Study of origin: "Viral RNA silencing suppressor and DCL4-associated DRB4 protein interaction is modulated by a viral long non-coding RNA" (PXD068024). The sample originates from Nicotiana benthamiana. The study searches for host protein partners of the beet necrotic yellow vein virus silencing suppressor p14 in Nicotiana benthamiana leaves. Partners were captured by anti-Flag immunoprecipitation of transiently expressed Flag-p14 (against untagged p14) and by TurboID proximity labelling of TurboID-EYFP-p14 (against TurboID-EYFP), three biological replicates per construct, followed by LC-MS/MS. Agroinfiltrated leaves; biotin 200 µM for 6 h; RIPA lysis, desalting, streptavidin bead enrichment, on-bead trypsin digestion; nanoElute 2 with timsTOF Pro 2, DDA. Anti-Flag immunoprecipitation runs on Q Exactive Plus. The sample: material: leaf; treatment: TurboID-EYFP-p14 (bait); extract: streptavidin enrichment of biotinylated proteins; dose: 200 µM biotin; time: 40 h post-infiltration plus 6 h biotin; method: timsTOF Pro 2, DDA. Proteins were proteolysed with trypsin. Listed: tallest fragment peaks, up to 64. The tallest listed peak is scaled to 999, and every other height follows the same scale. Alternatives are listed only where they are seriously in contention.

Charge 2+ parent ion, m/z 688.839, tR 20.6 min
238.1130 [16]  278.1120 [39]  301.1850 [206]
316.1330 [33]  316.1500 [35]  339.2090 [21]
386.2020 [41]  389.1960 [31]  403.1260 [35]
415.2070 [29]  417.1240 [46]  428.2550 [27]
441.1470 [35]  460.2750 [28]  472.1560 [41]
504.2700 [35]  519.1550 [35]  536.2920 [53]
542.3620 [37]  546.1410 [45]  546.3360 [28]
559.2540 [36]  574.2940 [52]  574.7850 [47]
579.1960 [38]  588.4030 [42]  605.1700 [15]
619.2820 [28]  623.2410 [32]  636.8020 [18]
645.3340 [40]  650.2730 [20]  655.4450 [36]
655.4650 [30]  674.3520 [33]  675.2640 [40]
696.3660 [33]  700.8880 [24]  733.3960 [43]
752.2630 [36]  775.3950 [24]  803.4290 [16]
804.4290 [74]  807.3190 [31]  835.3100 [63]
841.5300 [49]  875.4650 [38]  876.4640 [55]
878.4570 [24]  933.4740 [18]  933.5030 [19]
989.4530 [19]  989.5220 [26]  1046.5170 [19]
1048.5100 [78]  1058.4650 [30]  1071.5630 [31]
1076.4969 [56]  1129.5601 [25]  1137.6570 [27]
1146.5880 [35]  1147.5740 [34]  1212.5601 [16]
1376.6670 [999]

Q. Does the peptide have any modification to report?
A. Yes, report dioxidation on W2.

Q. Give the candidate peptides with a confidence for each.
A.
1. SW[Dioxidation]DDADLKLPGK, probability 0.90

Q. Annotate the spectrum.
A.
ion	m/z
a2	278.1120
y3	301.1850
b3-H2O	403.1260
int(DDAD)	417.1240
y10++	536.2920
y5	542.3620
y11-NH3++	636.8020
y11++	645.3340
y6	655.4450
a7	807.3190
b7	835.3100
y8	841.5300
b9-H2O	1058.4650
y10	1071.5630
b9	1076.4969
b11-H2O	1212.5601
precursor	1376.6670